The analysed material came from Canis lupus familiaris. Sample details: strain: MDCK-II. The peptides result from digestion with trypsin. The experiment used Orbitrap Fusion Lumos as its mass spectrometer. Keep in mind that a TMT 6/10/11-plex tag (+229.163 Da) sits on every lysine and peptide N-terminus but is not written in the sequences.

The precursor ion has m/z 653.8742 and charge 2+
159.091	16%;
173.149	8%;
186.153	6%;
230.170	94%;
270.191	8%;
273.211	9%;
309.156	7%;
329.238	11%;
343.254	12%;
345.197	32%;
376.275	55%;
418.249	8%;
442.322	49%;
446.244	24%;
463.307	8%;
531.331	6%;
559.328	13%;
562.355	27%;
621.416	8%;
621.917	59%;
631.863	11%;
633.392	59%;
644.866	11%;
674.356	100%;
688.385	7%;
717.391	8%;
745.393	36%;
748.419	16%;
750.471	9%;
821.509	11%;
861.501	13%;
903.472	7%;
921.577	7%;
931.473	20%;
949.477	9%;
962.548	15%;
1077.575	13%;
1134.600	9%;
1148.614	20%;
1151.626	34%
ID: DTLDAWK (confident, 99%)
Modified residues: only the fixed ones
Formula: C54[13C]8H97N11[15N]2O17
Calculated monoisotopic mass: 1305.7334 Da
Mass error: +0.3 ppm
Intensity explained: 63%
Backbone bonds with an ion: 6 of 6
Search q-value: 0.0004
Fragment matches:
159.091	16% [imm. W];
173.149	8% [?];
186.153	6% [?];
230.170	94% [intact tag];
270.191	8% [?];
273.211	9% [?];
309.156	7% [?];
329.238	11% [?];
343.254	12% [?];
345.197	32% [b1];
376.275	55% [y1];
418.249	8% [a2];
442.322	49% [?];
446.244	24% [b2];
463.307	8% [?];
531.331	6% [a3];
559.328	13% [b3];
562.355	27% [y2];
621.416	8% [?];
621.917	59% [?];
631.863	11% [?];
633.392	59% [y3];
644.866	11% [parent-18^2+];
674.356	100% [b4];
688.385	7% [?];
717.391	8% [?];
745.393	36% [b5];
748.419	16% [y4];
750.471	9% [?];
821.509	11% [?];
861.501	13% [y5];
903.472	7% [a6];
921.577	7% [?];
931.473	20% [b6];
949.477	9% [?];
962.548	15% [y6];
1077.575	13% [?];
1134.600	9% [?];
1148.614	20% [?];
1151.626	34% [?]